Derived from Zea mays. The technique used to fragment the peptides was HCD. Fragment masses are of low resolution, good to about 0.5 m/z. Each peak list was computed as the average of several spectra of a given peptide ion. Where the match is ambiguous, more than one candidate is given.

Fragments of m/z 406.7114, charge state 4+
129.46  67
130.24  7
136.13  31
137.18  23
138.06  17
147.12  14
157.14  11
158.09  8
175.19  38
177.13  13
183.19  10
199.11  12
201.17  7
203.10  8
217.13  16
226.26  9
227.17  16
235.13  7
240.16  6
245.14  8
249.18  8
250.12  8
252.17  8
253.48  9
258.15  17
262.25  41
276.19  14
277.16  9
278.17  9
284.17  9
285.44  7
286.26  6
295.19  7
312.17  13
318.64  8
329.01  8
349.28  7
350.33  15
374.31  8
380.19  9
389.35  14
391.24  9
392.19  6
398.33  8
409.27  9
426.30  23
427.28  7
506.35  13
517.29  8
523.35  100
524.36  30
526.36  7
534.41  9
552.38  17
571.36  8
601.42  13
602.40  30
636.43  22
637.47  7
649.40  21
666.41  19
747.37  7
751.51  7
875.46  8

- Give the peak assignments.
  175.19 is y1, 312.17 is y2, 426.30 is y3, 523.35 is y4, 262.25 is y4²⁺, 636.43 is y5, 751.51 is y6, 295.19 is y2-NH3, 409.27 is y3-NH3, 506.35 is y4-NH3, 427.28 is y3 M+1, 524.36 is y4 M+1, 637.47 is y5 M+1

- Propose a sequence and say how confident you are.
  1. LKPEGGGFSDLPNHR (99%)

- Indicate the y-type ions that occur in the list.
  y1, y2, y3, y4, y5 and y6.

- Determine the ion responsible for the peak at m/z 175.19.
  The identity of the m/z 175.19 peak is y1: the last residue (R), charge 1+.

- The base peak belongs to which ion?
  m/z 523.35 is assigned as y4, that is, the last 4 residues (PNHR), charge 1+.